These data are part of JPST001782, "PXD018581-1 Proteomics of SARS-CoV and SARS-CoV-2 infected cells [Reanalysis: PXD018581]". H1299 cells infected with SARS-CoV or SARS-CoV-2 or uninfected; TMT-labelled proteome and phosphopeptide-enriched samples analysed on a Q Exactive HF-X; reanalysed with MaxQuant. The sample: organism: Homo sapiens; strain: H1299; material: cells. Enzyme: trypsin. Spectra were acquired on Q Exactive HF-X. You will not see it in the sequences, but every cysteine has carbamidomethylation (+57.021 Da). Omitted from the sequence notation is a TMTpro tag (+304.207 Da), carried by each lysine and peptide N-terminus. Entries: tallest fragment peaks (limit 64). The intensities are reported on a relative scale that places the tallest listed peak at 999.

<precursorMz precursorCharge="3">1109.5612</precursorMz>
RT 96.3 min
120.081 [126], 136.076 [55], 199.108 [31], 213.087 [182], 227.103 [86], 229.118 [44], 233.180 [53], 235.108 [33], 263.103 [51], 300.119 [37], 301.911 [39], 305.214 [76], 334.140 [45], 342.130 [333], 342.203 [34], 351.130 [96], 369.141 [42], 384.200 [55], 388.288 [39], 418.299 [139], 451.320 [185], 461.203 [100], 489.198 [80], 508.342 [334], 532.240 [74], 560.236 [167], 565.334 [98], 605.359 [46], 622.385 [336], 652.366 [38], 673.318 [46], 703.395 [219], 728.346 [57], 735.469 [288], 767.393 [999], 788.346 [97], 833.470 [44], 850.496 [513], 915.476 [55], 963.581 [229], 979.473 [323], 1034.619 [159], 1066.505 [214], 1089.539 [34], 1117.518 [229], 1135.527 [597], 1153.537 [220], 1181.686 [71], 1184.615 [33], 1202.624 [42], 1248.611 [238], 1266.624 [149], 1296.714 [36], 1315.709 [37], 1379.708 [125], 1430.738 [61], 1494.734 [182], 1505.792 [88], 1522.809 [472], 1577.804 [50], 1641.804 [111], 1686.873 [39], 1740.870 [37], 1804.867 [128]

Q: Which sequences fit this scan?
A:
1. LM(+15.99)SDPDSSIIDFYPEDFAIDLNGK	0.99

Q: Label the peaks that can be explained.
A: 120.08 (immonium F) | 136.08 (immonium Y) | 199.11 (internal PE-CO) | 213.09 (internal DP) | 227.10 (internal PE) | 229.12 (internal ID) | 235.11 (internal DF-CO) | 263.10 (internal DF) | 300.12 (internal SDP) | 305.21 (whole tag) | 334.14 (internal DFA) | 342.13 (internal PED) | 342.20 (internal IID) | 418.30 (b1) | 451.32 (y1) | 489.20 (internal PEDF) | 508.34 (y2) | 560.24 (internal PEDFA) | 565.33 (b2) | 605.36 (y3-NH3) | 622.39 (y3) | 652.37 (b3) | 673.32 (internal PEDFAI) | 703.40 (b4-CH4SO) | 735.47 (y4) | 767.39 (b4) | 833.47 (y5-NH3) | 850.50 (y5) | 915.48 (b6-CH4SO) | 963.58 (y6) | 979.47 (b6) | 1034.62 (y7) | 1066.51 (b7) | 1089.54 (b8-CH4SO) | 1135.53 (b8-H2O) | 1153.54 (b8) | 1181.69 (y8) | 1202.62 (b9-CH4SO) | 1248.61 (b9-H2O) | 1266.62 (b9) | 1296.71 (y9) | 1315.71 (b10-CH4SO) | 1379.71 (b10) | 1430.74 (b11-CH4SO) | 1494.73 (b11) | 1505.79 (y11-NH3) | 1522.81 (y11) | 1577.80 (b12-CH4SO) | 1641.80 (b12) | 1740.87 (b13-CH4SO) | 1804.87 (b13)